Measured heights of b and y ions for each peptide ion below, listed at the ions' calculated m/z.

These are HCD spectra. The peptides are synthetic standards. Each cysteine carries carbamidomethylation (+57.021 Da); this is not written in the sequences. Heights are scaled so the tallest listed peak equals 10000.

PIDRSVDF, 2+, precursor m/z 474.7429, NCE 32
166.086|5200 "y1"
211.144|800 "b2"
241.640|300 "b4++"
281.113|1899 "y2"
285.156|1100 "b5++"
326.171|300 "b3"
334.690|400 "b6++"
392.203|2800 "b7++"
482.272|500 "b4"
569.304|1200 "b5"
623.315|1700 "y5"
668.373|1801 "b6"
738.342|9702 "y6"
783.400|4900 "b7"
851.426|10000 "y7"

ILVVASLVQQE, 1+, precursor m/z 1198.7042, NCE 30
148.060|1000 "y1"
227.175|6001 "b2"
276.119|2000 "y2"
326.244|10000 "b3"
404.178|2285 "y3"
425.312|4856 "b4"
496.349|3999 "b5"
583.381|8999 "b6"
696.465|7144 "b7"
795.534|2142 "b8"

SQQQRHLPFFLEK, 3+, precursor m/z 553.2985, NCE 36
147.113|7041 "y1"
216.098|3381 "b2"
276.155|2676 "y2"
383.191|7183 "b6++"
389.239|2957 "y3"
390.718|2817 "y6++"
439.733|3521 "b7++"
488.260|2394 "b8++"
536.308|2957 "y4"
561.794|6899 "b9++"
628.316|5352 "b5"
635.328|4084 "b10++"
683.376|3098 "y5"
691.870|704 "b11++"
721.899|1409 "y11++"
765.375|10000 "b6"
780.429|8594 "y6"
878.459|6479 "b7"
975.512|704 "b8"

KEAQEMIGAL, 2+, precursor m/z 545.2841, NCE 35
132.102|10000 "y1"
203.139|3101 "y2"
258.145|500 "b2"
260.160|1100 "y3"
293.645|300 "b5++"
329.182|500 "b3"
359.165|400 "b6++"
373.245|400 "y4"
415.707|200 "b7++"
444.218|200 "b8++"
457.241|700 "b4"
586.283|2900 "b5"
717.324|5000 "b6"
830.408|1500 "b7"
887.429|3101 "b8"
958.466|1400 "b9"

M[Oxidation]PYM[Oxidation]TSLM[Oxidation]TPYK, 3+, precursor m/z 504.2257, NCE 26
147.113|5000 "y1"
245.095|3333 "b2"
310.176|2917 "y2"
407.229|5415 "y3"
408.159|4167 "b3"
508.277|5415 "y4"
555.194|6665 "b4"
655.312|8335 "y5"
656.242|5415 "b5"
682.317|417 "y11++"
743.274|10000 "b6"
768.396|4167 "y6"
855.428|833 "y7"
856.358|2084 "b7"

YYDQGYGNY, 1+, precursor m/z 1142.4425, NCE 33
182.081|800 "y1"
296.124|3501 "y2"
327.134|8999 "b2"
353.146|1899 "y3"
442.161|10000 "b3"
516.209|1500 "y4"
570.219|1801 "b4"
627.241|5400 "b5"
701.289|800 "y6"
790.304|1000 "b6"
816.316|300 "y7"
847.326|600 "b7"
961.369|700 "b8"

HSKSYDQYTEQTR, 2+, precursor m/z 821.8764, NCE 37
175.119|1400 "y1"
225.098|10000 "b2"
276.167|1000 "y2"
353.193|400 "b3"
404.225|2200 "y3"
533.268|400 "y4"
634.315|2100 "y5"
709.831|1300 "y11++"
718.315|800 "b6"
753.347|800 "y12++"
797.379|2500 "y6"
846.374|300 "b7"
925.437|8101 "y7"
1040.464|3999 "y8"
1203.528|3301 "y9"
1290.560|7998 "y10"
1418.655|3701 "y11"
1505.687|2100 "y12"

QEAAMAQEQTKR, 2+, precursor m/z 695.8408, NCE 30
175.119|5000 "y1"
258.108|6665 "b2"
329.146|4443 "b3"
531.772|3333 "y9++"
567.290|5557 "y10++"
661.363|5000 "y5"
789.421|5557 "y6"
860.458|10000 "y7"
991.499|7778 "y8"
1062.536|7778 "y9"
1133.573|8335 "y10"

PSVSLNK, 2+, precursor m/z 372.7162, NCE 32
147.113|7700 "y1"
185.092|4199 "b2"
261.156|10000 "y2"
371.193|2100 "b4"
374.240|2300 "y3"
461.272|6802 "y4"
560.340|3301 "y5"
647.372|8398 "y6"

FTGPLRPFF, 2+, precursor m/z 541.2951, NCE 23
166.086|600 "y1"
249.123|4700 "b2"
306.145|200 "b3"
388.726|900 "y6++"
410.207|1400 "y3"
417.237|3201 "y7++"
458.756|700 "b8++"
467.761|1300 "y8++"
516.282|200 "b5"
566.309|700 "y4"
672.383|1200 "b6"
679.393|300 "y5"
776.445|1600 "y6"
833.467|10000 "y7"
916.504|600 "b8"
934.515|1300 "y8"

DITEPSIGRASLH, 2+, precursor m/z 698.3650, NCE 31
156.077|3201 "y1"
229.118|2800 "b2"
269.161|300 "y2"
330.166|2400 "b3"
356.193|200 "y3"
459.209|500 "b4"
469.264|6499 "y9++"
533.786|700 "y10++"
584.309|2100 "y11++"
640.353|1500 "y6"
640.852|400 "y12++"
753.437|500 "y7"
840.469|800 "y8"
937.521|10000 "y9"
969.500|100 "b9"
1066.564|900 "y10"
1127.569|200 "b11"
1167.612|1200 "y11"
1240.653|1100 "b12"

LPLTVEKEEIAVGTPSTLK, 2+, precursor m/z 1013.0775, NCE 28
211.144|2727 "b2"
324.228|1818 "b3"
361.245|1818 "y3"
425.276|1818 "b4"
524.344|1818 "b5"
545.329|10000 "y5"
646.377|1818 "y6"
653.387|2727 "b6"
703.398|8184 "y7"
781.482|1818 "b7"
802.467|3635 "y8"
851.467|3635 "y16++"
873.504|6362 "y9"
908.009|909 "y17++"
910.524|2727 "b8"
956.536|5454 "y18++"
986.588|4546 "y10"
1039.567|3635 "b9"
1115.631|3635 "y11"
1152.651|2727 "b10"
1223.688|2727 "b11"
1244.673|4546 "y12"
1322.757|3635 "b12"
1372.768|4546 "y13"
1480.826|2727 "b14"
1501.811|4546 "y14"
1701.927|1818 "y16"
1815.011|1818 "y17"